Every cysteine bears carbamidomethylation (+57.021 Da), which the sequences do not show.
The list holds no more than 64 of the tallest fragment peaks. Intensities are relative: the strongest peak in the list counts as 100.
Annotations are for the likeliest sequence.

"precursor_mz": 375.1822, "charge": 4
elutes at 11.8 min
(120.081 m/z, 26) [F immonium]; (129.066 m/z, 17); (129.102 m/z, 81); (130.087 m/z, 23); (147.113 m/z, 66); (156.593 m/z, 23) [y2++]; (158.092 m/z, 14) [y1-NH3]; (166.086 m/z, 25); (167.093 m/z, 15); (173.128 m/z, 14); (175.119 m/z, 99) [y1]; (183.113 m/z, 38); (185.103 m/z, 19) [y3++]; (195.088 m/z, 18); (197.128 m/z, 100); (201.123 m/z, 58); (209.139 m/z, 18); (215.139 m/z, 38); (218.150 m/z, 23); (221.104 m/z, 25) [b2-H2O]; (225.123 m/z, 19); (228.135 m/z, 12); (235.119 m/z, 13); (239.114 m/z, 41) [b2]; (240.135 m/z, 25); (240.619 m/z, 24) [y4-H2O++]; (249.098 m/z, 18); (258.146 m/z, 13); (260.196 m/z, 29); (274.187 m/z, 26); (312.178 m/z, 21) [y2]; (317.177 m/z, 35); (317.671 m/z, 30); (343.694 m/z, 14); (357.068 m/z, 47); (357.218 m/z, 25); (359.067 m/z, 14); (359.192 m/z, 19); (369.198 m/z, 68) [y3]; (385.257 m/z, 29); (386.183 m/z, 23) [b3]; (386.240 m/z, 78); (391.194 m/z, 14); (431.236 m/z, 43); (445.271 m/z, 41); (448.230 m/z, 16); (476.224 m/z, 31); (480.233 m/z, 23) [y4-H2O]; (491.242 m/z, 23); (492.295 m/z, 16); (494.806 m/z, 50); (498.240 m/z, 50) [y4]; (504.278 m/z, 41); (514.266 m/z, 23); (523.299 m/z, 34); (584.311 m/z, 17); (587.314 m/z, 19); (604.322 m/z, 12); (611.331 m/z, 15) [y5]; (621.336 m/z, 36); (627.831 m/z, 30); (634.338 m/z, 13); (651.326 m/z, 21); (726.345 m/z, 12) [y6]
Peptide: THFEKEDLEGHR
Match confidence: very high
Runners-up: none close
Theoretical neutral mass: 1496.7008 Da
Bond coverage: 8 of 11
Taxon: Mus musculus
Observed mass: 1496.700 Da
Order taken from the database: T1-H2, E4-E6

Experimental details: The material is from Mus musculus. Sample conditions: material: brain; time: adult; extract: 80S ribosome (monosome) proteins. The digestion used trypsin. Acquisition details: instrument Orbitrap Fusion Lumos, fragmentation HCD.